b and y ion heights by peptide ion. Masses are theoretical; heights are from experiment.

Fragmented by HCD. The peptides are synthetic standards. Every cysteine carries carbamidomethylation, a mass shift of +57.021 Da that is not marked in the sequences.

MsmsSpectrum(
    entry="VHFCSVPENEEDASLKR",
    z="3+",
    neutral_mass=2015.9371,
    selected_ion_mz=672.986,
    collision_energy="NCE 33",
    Mz=np.array([175.119,237.135,287.687,303.214,345.201,384.203,409.722,416.298,503.330,531.265,544.234,574.367,631.266,644.312,689.394,730.334,817.378,818.437,890.912,947.479,956.429,1061.522,1190.565,1287.618]),
    ab=np.array([394,999,53,53,26,315,53,131,315,79,237,552,447,868,710,762,53,683,131,368,158,368,158,657]),
    annotation=["y1","b2","y5^2+","y2","y6^2+","b3","y7^2+","y3","y4","y9^2+","b4","y5","b5","y11^2+","y6","b6","y14^2+","y7","y15^2+","y8","b8","y9","y10","y11"]
)

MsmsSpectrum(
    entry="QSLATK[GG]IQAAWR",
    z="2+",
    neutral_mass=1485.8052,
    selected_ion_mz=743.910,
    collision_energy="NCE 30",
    Mz=np.array([175.119,216.098,329.182,361.198,400.219,432.235,493.780,501.267,503.272,544.304,579.823,631.331,636.365,679.881,743.405,744.415,856.489,986.553,1087.601,1158.638,1271.722,1358.754]),
    ab=np.array([140,160,190,160,60,210,80,20,320,190,100,549,80,40,290,999,20,360,509,450,130,30]),
    annotation=["y1","b2","b3","y2","b4","y3","y7^2+","b5","y4","y8^2+","y9^2+","y5","y10^2+","y11^2+","b6","y6","b7","y7","y8","y9","y10","y11"]
)

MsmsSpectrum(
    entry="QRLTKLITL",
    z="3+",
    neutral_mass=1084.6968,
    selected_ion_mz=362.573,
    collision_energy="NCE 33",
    Mz=np.array([132.102,233.150,250.153,285.167,314.200,370.742,398.251,427.285,499.299,587.413,627.394,740.478]),
    ab=np.array([999,290,20,190,50,390,180,100,549,10,749,310]),
    annotation=["y1","y2","b4^2+","b2","b5^2+","b6^2+","b3","b7^2+","b4","y5","b5","b6"]
)

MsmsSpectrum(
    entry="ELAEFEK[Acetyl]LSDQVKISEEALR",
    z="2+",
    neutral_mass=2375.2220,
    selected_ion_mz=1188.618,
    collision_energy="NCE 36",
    Mz=np.array([175.119,243.134,314.171,359.240,443.214,488.283,590.282,617.325,687.865,704.357,817.441,889.430,945.536,1044.605,1172.663,1287.690,1374.722,1487.806,1657.912,1786.954]),
    ab=np.array([240,240,260,180,50,180,60,60,60,809,500,70,490,270,609,270,999,669,190,80]),
    annotation=["y1","b2","b3","y3","b4","y4","b5","y5","y12^2+","y6","y7","b7","y8","y9","y10","y11","y12","y13","y14","y15"]
)

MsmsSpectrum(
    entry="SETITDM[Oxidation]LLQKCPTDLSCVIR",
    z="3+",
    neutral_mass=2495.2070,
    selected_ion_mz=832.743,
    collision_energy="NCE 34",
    Mz=np.array([175.119,217.082,318.130,431.214,530.776,532.261,634.334,674.839,747.418,862.445,963.493,1033.508,1060.546,1140.573,1220.576,1348.671,1476.730,1589.814]),
    ab=np.array([180,599,380,50,50,50,190,60,360,150,130,90,999,70,340,190,160,60]),
    annotation=["y1","b2","b3","b4","y9^2+","b5","y5","y11^2+","y6","y7","y8","y17^2+","y9","y19^2+","y10","y11","y12","y13"]
)

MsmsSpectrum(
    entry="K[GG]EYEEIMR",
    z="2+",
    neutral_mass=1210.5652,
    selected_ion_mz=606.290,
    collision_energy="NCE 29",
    Mz=np.array([175.119,306.159,372.188,419.243,535.251,548.286,664.294,677.329,793.336,840.392,906.420,969.435,1037.461]),
    ab=np.array([110,100,140,100,80,160,30,240,30,999,30,360,20]),
    annotation=["y1","y2","b2","y3","b3","y4","b4","y5","b5","y6","b6","y7","b7"]
)

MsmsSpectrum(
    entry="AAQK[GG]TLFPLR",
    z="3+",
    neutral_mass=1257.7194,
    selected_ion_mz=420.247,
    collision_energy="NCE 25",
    Mz=np.array([143.081,175.119,193.132,257.143,266.666,271.140,288.203,307.666,364.208,385.256,494.801,513.278,532.324,558.830,594.348,614.326,645.408,727.410,746.456,874.478]),
    ab=np.array([80,70,140,10,90,40,40,10,20,999,20,40,659,30,20,90,130,160,60,20]),
    annotation=["b2","y1","y3^2+","b4^2+","y4^2+","b3","y2","b5^2+","b6^2+","y3","y7^2+","b4","y4","y8^2+","y9^2+","b5","y5","b6","y6","b7"]
)

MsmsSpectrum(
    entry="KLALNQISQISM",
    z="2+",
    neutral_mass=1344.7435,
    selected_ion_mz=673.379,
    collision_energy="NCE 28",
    Mz=np.array([150.058,237.090,242.186,313.223,334.708,350.174,391.250,426.307,434.766,478.233,498.795,555.338,565.265,598.854,668.409,781.493,806.408,868.525,996.584,1109.668,1196.700]),
    ab=np.array([419,999,43,43,54,150,75,86,64,54,150,129,43,236,193,301,226,172,730,516,43]),
    annotation=["y1","y2","b2","b3","b6^2+","y3","b7^2+","b4","b8^2+","y4","b9^2+","b10^2+","y5","b11^2+","b6","b7","y7","b8","b9","b10","b11"]
)

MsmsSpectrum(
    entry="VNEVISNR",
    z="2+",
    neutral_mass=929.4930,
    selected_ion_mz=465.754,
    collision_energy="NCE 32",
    Mz=np.array([175.119,214.119,289.162,343.161,376.194,442.230,489.278,588.346,717.389,831.432]),
    ab=np.array([265,316,41,306,428,31,999,652,714,408]),
    annotation=["y1","b2","y2","b3","y3","b4","y4","y5","y6","y7"]
)

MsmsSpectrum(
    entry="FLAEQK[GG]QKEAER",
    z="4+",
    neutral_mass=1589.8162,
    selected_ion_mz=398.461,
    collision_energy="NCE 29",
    Mz=np.array([175.119,261.160,304.162,316.672,332.197,375.199,444.229,501.770,504.241,565.799,589.298,608.820,630.321,632.336,665.839,760.395]),
    ab=np.array([779,509,180,250,200,799,160,669,849,350,120,999,709,450,889,529]),
    annotation=["y1","b2","y2","y5^2+","b3","y3","y10^3+","y7^2+","y4","y8^2+","b5","b9^2+","y9^2+","y5","y10^2+","y6"]
)

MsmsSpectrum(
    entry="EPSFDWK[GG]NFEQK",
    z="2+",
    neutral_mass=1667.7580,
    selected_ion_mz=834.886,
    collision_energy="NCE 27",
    Mz=np.array([147.113,227.103,275.171,314.135,404.214,461.203,547.275,551.282,604.788,665.325,678.323,721.839,770.365,907.463,1093.542,1208.569,1355.638,1394.601,1442.670]),
    ab=np.array([320,80,360,60,270,80,210,380,130,999,190,250,490,819,809,749,190,70,230]),
    annotation=["y1","b2","y2","b3","y3","b4","y7^2+","y4","y8^2+","y5","y9^2+","y10^2+","y11^2+","y6","y7","y8","y9","b10","y10"]
)

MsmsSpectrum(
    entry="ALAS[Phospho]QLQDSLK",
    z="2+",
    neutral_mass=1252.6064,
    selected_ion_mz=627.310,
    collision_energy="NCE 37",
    Mz=np.array([147.113,185.128,256.166,260.197,347.229,462.256,590.314,703.398,831.457]),
    ab=np.array([879,999,120,280,569,619,619,729,120]),
    annotation=["y1","b2","b3","y2","y3","y4","y5","y6","y7"]
)

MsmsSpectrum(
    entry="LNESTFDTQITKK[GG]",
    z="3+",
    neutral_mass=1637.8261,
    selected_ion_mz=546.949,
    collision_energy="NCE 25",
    Mz=np.array([228.134,245.653,261.156,302.195,357.177,366.224,389.251,416.748,444.209,474.261,490.298,545.257,547.796,598.320,603.382,641.836,692.325,706.357,731.441,763.378,807.352,832.489,908.400,947.516,1036.458,1094.584,1195.632,1282.664]),
    ab=np.array([539,10,240,90,220,50,230,150,80,40,999,90,160,160,999,220,60,440,220,390,220,150,50,150,90,60,20,20]),
    annotation=["b2","y3^2+","y1","y4^2+","b3","y5^2+","y2","y6^2+","b4","y7^2+","y3","b5","y8^2+","y9^2+","y4","y10^2+","b6","y11^2+","y5","y12^2+","b7","y6","b8","y7","b9","y8","y9","y10"]
)

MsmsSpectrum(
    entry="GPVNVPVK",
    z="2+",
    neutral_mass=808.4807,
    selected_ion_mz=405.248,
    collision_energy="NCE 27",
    Mz=np.array([147.113,155.081,246.181,254.150,343.234,368.193,376.737,442.302,467.261,556.345,564.314,655.414,663.382,752.466]),
    ab=np.array([250,859,50,140,979,50,649,210,90,839,30,999,30,20]),
    annotation=["y1","b2","y2","b3","y3","b4","y7^2+","y4","b5","y5","b6","y6","b7","y7"]
)